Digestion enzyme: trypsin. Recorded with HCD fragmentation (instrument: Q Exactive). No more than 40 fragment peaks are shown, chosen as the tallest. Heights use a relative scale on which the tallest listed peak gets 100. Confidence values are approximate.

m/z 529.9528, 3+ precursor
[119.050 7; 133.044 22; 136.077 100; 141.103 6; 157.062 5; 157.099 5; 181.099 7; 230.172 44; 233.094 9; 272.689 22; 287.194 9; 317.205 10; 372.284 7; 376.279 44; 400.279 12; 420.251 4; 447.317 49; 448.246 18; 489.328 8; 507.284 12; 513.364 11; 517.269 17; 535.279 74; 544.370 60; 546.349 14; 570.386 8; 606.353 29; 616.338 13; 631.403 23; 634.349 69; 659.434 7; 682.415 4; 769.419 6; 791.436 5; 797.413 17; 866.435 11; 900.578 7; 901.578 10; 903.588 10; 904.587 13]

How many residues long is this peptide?
The peptide is 10 residues long.

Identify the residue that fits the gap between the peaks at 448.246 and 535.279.
gap=87.033; residue=serine (S); residue mass=87.032

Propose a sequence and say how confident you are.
{"(tmt)-SMSVYC(cam)SPAK(tmt)": "very strong"}

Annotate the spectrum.
136.077 → Y immonium
535.279 → b3+
634.349 → b4+
544.370 → y3+
447.317 → y2+
376.279 → y1+
230.172 → intact tag
606.353 → a4+
631.403 → y4+
272.689 → y3++
133.044 → C(cam) immonium
448.246 → b2+
797.413 → b5+
517.269 → b3-H2O+
616.338 → b4-H2O+
507.284 → a3+
317.205 → b1+
769.419 → a5+
791.436 → y5+
420.251 → a2+

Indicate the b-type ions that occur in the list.
b1, b2, b3, b4 and b5.

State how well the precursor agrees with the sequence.
The calculated m/z is 529.9474, so the error is +10.3 ppm.

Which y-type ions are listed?
y1, y2, y3, y4 and y5.